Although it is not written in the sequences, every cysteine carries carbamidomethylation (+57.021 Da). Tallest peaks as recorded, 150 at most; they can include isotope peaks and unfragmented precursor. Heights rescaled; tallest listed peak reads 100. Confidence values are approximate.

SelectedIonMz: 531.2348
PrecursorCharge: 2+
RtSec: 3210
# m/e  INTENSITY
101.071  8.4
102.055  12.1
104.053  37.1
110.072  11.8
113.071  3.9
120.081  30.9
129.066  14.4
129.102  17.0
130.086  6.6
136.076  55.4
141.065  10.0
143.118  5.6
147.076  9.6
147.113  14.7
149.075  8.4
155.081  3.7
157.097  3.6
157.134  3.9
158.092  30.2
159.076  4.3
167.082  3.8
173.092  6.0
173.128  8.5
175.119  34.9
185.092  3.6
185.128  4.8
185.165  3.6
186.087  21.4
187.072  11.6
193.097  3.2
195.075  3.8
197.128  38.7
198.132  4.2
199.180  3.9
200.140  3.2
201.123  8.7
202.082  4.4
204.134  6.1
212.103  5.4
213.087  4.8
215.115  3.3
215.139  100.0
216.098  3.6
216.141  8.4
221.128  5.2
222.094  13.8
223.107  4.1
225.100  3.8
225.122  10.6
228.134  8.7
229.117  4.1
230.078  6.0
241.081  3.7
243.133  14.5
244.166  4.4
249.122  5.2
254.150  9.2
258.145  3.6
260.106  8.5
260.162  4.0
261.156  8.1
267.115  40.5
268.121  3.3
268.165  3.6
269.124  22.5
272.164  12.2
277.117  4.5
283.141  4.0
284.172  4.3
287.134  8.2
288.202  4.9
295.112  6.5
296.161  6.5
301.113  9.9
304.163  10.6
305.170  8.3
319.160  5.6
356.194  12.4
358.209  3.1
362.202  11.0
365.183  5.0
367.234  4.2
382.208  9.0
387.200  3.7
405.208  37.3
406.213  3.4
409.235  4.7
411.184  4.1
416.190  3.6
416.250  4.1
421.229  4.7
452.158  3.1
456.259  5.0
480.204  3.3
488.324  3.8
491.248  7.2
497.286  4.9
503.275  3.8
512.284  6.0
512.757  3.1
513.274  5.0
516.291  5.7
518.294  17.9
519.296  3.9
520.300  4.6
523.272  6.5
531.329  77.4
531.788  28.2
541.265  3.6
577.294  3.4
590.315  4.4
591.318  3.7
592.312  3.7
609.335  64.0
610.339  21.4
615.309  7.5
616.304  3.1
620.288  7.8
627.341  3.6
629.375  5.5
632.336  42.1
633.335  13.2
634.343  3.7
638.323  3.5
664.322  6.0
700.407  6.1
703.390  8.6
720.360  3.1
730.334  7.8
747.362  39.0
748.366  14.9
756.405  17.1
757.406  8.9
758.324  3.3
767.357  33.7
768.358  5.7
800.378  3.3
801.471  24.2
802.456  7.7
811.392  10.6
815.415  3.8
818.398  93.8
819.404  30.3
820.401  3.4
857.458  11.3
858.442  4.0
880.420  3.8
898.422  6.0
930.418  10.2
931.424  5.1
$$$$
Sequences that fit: {"MYFEETNK": "strong"}
Modified residues: none; Precursor error: +1.4 ppm; Intensity explained: 18%; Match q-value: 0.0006; Residues the ladder does not order: none
Interpreted peaks: 102.06 E immonium, 104.05 M immonium, 120.08 F immonium, 129.10 y1-H2O, 130.09 y1-NH3, 136.08 Y immonium, 147.11 y1, 261.16 y2, 267.12 a2, 268.12 a2+i, 295.11 b2, 362.20 y3, 491.25 y4, 620.29 y5, 767.36 y6, 768.36 y6+i, 930.42 y7, 931.42 y7+i

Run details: Enzyme used for proteolysis: trypsin. The fragmentation method was HCD.